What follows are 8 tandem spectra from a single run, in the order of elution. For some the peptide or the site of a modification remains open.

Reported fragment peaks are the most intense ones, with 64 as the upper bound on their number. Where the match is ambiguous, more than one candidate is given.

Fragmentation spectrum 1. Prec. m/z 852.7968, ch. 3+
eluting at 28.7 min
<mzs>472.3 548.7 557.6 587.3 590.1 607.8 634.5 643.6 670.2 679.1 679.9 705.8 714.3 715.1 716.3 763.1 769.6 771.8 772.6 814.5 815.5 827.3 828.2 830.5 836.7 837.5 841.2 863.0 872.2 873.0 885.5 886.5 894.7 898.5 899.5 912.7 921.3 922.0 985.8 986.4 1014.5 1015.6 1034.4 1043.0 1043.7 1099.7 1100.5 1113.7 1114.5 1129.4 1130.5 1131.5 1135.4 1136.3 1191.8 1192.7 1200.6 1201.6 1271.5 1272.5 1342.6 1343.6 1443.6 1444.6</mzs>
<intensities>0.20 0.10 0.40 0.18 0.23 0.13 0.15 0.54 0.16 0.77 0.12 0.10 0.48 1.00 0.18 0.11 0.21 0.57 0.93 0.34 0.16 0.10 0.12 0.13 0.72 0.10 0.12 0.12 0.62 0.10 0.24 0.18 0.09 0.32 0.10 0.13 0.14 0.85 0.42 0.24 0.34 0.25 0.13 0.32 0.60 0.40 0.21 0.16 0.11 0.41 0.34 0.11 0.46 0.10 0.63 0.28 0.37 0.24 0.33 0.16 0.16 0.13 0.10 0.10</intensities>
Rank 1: unidentified

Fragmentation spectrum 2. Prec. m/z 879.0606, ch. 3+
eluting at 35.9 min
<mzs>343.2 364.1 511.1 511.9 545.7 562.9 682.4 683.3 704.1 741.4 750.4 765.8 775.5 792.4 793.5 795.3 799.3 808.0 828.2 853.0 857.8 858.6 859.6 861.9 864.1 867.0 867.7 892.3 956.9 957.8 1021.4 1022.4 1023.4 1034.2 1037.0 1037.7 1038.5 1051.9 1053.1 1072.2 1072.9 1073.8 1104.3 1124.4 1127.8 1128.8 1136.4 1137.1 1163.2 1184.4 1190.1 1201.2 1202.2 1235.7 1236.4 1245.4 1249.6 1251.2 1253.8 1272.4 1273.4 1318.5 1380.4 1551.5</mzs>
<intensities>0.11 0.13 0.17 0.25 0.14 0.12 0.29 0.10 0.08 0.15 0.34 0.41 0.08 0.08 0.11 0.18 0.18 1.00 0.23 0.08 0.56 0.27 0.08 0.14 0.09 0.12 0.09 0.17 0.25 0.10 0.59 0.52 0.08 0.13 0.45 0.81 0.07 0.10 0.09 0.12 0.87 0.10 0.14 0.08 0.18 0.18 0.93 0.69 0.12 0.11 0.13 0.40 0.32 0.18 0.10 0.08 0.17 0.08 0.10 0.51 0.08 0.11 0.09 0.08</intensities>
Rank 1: unknown

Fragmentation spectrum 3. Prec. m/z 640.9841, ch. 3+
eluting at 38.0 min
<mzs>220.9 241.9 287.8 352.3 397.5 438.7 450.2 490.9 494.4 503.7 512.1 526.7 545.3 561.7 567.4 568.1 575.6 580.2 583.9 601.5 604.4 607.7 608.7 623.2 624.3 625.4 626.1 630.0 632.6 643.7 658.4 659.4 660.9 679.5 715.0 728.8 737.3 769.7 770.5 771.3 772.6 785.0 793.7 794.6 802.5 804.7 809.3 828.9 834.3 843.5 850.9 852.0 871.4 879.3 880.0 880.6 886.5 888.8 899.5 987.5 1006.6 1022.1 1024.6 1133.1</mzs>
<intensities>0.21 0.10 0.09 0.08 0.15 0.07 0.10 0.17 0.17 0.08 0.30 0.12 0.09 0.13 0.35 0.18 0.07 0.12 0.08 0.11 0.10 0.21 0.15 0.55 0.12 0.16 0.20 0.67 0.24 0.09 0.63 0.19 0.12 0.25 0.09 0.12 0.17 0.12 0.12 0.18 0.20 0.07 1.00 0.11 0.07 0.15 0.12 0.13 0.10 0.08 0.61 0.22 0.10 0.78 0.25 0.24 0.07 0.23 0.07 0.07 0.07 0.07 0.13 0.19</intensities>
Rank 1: unknown

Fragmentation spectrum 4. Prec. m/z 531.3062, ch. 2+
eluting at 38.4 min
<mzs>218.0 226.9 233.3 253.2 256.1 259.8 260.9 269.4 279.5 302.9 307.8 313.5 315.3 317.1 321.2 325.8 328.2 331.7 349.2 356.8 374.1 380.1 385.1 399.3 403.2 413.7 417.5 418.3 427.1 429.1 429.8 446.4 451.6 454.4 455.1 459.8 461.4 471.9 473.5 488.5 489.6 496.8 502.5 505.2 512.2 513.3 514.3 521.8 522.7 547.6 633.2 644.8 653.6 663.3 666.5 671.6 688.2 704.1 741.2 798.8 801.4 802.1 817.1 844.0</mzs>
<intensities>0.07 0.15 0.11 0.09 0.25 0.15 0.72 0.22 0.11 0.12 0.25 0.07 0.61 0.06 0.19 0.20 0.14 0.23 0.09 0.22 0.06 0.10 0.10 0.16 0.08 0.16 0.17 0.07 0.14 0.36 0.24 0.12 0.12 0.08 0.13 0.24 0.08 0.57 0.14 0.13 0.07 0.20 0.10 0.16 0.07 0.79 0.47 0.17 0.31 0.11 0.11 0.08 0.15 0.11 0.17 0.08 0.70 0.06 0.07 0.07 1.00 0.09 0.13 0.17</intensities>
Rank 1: unknown

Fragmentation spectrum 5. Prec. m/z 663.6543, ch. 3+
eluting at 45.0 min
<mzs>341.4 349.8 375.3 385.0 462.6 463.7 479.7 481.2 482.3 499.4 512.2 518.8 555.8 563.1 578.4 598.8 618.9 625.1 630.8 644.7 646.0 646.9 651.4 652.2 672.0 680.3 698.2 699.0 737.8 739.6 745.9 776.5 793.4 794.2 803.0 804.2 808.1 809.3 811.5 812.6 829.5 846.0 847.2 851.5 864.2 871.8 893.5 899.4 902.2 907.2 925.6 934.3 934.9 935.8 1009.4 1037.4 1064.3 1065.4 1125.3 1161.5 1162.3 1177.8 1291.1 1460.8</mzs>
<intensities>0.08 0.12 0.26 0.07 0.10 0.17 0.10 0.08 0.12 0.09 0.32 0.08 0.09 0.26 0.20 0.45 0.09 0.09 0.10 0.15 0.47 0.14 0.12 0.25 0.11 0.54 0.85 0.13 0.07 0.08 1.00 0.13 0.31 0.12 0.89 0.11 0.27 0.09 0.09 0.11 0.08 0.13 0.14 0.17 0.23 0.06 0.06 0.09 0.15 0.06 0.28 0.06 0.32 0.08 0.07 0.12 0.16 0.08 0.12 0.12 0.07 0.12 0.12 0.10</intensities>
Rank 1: no peptide assigned

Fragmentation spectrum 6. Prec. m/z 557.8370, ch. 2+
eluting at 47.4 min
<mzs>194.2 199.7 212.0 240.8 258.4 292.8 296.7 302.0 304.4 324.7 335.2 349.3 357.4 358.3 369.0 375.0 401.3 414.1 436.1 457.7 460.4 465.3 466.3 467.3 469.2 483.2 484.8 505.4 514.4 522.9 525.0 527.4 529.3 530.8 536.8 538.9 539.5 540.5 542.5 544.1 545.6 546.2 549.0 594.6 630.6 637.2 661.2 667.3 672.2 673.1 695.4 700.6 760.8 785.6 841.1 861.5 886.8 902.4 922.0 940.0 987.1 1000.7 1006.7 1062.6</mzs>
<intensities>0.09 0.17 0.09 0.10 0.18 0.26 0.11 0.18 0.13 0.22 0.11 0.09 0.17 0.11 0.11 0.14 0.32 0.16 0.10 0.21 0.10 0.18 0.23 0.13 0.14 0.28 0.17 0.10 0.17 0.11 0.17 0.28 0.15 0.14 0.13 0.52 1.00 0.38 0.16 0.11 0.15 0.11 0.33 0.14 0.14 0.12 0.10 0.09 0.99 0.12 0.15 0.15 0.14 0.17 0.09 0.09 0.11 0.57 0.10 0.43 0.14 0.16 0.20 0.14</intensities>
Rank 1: unassigned

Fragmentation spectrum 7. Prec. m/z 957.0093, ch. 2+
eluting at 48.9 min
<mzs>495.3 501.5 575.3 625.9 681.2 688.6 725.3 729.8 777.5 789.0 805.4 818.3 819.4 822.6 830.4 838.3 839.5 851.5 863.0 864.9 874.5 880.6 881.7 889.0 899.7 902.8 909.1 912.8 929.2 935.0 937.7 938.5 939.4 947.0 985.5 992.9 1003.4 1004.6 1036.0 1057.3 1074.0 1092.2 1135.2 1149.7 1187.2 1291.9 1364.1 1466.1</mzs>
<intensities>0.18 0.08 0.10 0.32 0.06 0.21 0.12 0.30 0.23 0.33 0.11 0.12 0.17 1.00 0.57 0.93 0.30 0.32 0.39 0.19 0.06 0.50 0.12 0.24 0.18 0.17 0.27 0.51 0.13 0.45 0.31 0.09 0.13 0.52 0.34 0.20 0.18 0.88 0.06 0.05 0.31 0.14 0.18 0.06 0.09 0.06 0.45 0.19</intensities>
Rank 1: no confident match

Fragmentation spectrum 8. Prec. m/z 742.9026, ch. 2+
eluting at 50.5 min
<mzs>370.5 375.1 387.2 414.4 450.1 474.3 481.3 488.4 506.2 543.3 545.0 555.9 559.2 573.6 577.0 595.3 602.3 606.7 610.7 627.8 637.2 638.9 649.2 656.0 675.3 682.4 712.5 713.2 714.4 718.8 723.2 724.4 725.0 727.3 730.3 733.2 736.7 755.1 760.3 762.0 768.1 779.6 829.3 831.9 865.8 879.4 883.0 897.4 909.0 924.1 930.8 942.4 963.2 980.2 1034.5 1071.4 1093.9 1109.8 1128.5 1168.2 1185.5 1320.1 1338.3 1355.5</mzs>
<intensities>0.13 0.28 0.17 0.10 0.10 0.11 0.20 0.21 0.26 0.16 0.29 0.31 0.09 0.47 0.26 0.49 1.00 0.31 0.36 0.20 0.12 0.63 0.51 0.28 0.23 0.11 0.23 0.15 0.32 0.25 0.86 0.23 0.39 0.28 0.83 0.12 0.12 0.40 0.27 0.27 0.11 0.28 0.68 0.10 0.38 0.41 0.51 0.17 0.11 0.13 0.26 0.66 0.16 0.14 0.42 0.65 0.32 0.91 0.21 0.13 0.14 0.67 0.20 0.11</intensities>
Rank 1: unknown

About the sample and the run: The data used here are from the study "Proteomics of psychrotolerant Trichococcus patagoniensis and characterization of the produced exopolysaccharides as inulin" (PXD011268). The sample under study is from Trichococcus patagoniensis. Experimental condition: strain: DSM 18806T; material: cells; treatment: growth at 30 °C; extract: French press lysate, in-gel tryptic digest; fraction: gel slice a. The protein sample was treated with trypsin for digestion. Measured on LTQ Orbitrap (CID). Fragment tolerance: 0.5 m/z.